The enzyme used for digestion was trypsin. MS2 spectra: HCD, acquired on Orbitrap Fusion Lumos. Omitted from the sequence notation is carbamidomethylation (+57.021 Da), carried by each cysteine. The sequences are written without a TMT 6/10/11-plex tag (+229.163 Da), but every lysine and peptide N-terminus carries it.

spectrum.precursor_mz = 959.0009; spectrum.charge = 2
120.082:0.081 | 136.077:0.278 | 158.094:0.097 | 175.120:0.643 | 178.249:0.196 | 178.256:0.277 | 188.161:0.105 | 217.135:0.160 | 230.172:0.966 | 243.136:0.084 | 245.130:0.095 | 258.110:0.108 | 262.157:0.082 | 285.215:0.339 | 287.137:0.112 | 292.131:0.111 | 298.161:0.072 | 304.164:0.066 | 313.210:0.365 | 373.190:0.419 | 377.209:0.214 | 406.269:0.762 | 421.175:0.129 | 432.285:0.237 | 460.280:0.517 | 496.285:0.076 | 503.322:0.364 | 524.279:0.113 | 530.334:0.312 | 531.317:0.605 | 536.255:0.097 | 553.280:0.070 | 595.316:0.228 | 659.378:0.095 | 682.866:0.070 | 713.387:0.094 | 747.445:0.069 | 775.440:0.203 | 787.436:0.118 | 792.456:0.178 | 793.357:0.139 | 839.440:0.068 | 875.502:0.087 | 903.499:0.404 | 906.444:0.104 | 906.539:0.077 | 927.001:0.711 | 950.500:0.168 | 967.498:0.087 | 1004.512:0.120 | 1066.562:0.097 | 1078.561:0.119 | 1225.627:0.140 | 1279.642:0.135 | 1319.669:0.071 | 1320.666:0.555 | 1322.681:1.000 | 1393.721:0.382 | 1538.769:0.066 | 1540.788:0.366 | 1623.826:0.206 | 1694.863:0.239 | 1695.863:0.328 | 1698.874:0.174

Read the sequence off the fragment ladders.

Converting the precursor at m/z 959.0009 (2+) to neutral mass gives 1915.987 Da.

y ladder (C-terminus first), start = water + proton (19.018):
y1 175.120: +156.102 = R
y2 304.164: +129.044 = E
y4 530.334: +226.170 = maybe L/I + L/I
y5 659.378: +129.044 = E
y6 787.436: +128.058 = Q
y7 950.500: +163.064 = Y
y8 1078.561: +128.061 = Q
y9 1225.627: +147.066 = F
y10 1322.681: +97.054 = P
y11 1393.721: +71.040 = A
y12 1540.788: +147.067 = F
Subtract the last y ion from the whole peptide (MH+): 376.21 = M(+15.99) with the terminal +229.16

b series (read from the N-terminus; start 1.007, a proton):
b1 377.209: +376.202 = M(+15.99) with the terminal +229.16
b2 524.279: +147.070 = F
b3 595.316: +71.037 = A
b5 839.440: +244.124 = a gap consistent with F + P, or L/I + M
b6 967.498: +128.058 = Q

These steps get as far as M[Oxidation]FAPFQYQE<gap 226.170>ER, leaving the gaps open.

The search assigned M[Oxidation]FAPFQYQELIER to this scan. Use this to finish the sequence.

LI weighs 226.168, for the gap of 226.170.
Peptide mass: 1915.971 Da (calculated).

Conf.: 99%
Fragment matches: imm F at 120.082, imm Y at 136.077, y1-NH3+ at 158.094, y1+ at 175.120, whole tag at 230.172, y2-NH3+ at 287.137, y2+ at 304.164, int PFQ at 373.190, b1+ at 377.209, int YQE at 421.175, b2-CH4SO+ at 460.280, a2+ at 496.285, b2+ at 524.279, y4+ at 530.334, b3-CH4SO+ at 531.317, int PFQY at 536.255, b3+ at 595.316, y5+ at 659.378, b5-CH4SO+ at 775.440, y6+ at 787.436, int PFQYQE at 793.357, b5+ at 839.440, b6-CH4SO+ at 903.499, prec-CH4SO++ at 927.001, y7+ at 950.500, b6+ at 967.498, b7-CH4SO+ at 1066.562, y8+ at 1078.561, y9+ at 1225.627, y10+ at 1322.681, y11+ at 1393.721, y12+ at 1540.788